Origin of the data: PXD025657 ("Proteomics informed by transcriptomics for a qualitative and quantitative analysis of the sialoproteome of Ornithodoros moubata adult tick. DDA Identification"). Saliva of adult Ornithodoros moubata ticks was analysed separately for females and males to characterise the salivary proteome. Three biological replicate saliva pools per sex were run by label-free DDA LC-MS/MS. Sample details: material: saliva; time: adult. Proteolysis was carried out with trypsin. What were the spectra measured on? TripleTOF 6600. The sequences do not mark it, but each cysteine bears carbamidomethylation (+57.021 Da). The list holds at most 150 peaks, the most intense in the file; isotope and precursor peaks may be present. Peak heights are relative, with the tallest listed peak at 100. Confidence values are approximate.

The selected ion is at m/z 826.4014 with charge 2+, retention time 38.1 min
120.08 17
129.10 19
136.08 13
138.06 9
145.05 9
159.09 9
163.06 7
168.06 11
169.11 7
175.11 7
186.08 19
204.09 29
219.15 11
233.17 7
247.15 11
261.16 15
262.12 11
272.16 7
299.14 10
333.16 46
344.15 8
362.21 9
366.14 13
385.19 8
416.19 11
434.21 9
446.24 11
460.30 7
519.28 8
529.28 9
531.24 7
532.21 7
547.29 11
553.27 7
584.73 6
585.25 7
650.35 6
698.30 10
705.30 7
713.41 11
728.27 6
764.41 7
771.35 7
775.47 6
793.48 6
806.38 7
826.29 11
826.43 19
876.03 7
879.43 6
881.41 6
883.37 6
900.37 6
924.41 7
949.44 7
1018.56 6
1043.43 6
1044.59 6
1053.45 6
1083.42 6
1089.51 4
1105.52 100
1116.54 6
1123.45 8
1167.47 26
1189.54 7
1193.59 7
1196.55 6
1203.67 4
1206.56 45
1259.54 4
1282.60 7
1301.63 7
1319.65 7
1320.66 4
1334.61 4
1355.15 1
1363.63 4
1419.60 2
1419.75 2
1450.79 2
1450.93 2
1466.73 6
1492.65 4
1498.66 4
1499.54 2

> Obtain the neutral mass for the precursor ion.
Result 1650.788 Da; calc: (m/z − 1.00728) × 2.

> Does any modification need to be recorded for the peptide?
No modifications to list.

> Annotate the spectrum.
261.16 y2 +NK, 650.35 y5 +ELF, 764.41 y6 +N, 879.43 y7 +D, 1105.52 y9 +PE, 553.27 y9^2+, 1206.56 y10 +T, 1319.65 y11 +L, 1466.73 y12 +F, 186.08 b2 +AN, 333.16 b3 +F, 446.24 b4 +L, 547.29 b5 +T, 129.10 y1-H2O, 1189.54 y10-NH3, 1301.63 y11-H2O, 529.28 b5-H2O, 698.30 int PEDNEL, 1320.66 y11 iso1

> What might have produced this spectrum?
1. ANFLTPEDNELFNK (99%)